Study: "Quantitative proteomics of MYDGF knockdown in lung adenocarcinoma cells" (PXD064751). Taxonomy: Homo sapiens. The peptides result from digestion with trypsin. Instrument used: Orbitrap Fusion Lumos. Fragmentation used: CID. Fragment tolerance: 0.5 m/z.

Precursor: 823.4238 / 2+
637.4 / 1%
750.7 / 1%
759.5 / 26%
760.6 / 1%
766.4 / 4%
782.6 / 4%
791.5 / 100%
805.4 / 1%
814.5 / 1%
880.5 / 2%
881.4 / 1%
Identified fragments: 766.4 is y_4
Candidates, best first:
1) (tmt)-QM(ox)M(ox)IDEFNK(tmt) (fairly confident, 90%)
Molecular formula: C65[13C]8H118N14[15N]2O22S2; Calculated monoisotopic mass: 1644.8257 Da; Explained intensity: 3%; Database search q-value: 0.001; Precursor neutral mass: 1644.833 Da